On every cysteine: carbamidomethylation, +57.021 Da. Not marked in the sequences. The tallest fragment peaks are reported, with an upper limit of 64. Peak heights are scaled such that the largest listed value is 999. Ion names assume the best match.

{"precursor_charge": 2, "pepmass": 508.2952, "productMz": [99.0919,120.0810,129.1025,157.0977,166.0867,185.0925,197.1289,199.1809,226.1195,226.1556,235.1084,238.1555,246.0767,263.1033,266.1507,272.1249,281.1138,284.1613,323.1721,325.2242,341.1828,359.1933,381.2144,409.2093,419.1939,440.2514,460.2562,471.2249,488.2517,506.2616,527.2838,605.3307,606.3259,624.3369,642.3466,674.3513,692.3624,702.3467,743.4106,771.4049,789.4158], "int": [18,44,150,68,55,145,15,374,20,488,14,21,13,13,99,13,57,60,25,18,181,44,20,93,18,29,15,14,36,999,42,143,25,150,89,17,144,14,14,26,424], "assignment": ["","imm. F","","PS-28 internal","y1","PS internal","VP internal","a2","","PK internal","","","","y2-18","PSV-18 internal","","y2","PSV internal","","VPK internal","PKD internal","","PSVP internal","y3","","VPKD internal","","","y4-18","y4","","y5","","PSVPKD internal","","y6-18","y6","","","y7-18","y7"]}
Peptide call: LLPSVPKDF - 0.99
PTMs: none
Formula: C49H78N10O13
Calculated mass: 1014.5750 Da
Explained intensity: 87%
Backbone bonds with an ion: 7 of 8
Protein match: ATP synthase F(0) complex subunit B1, mitochondrial (asb-1, Q20053)
Protein positions: 74-82
Protein's organism: Caenorhabditis elegans

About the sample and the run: The sample derives from Caenorhabditis elegans. Sample conditions: strain: syp-4::ha(ie29); gfp::cosa-1(meIs8); genotype: HA-tagged SYP-4, GFP-tagged COSA-1; material: meiotic nuclei from germline; time: young adult (48 hours after L1); medium: peptone-enriched nematode growth medium with E. coli OP50; treatment: bait: anti-HA antibody (SYP-4::HA); extract: anti-HA immunoprecipitation, in-gel digestion. Enzyme: chymotrypsin.